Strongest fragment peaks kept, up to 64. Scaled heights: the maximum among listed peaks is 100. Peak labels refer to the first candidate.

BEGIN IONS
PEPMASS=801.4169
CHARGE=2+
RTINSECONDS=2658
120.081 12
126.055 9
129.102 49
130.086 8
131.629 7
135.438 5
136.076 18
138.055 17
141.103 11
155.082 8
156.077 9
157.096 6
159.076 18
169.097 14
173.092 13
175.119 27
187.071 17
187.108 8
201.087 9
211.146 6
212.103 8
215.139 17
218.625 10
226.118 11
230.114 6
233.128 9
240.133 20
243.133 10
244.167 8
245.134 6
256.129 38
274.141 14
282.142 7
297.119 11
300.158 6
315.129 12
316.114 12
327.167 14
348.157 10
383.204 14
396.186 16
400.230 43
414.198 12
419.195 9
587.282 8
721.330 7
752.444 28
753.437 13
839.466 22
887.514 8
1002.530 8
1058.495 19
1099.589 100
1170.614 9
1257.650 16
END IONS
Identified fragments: 136.076 (imm. Y), 141.103 (internal AP-CO), 159.076 (internal AS), 169.097 (internal AP), 175.119 (y1), 187.108 (internal SV), 211.146 (internal IP), 212.103 (internal ASA-H2O), 226.118 (internal PQ), 230.114 (internal ASA), 240.133 (internal PAA), 256.129 (b3-H2O), 274.141 (b3), 327.167 (b4-H2O), 348.157 (internal PYS), 383.204 (y3-NH3), 400.230 (y3), 414.198 (b5-H2O), 587.282 (internal PYSPAA), 752.444 (y7), 839.466 (y8), 1002.530 (y9), 1099.589 (y10), 1170.614 (y11), 1257.650 (y12)
Top candidate: SSVASAPYSPAAIPQR
Posterior probability: 98%
Lower-ranked matches: -
PTMs: none; Chemical formula: C70H112N20O23; Calculated monoisotopic mass: 1600.8209 Da; Share of listed intensity explained: 58%; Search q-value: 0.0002; Neutral mass: 1600.819 Da

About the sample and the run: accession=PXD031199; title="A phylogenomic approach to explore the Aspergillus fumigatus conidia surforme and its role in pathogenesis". Protein digestion was performed with trypsin. The data come from Q Exactive HF.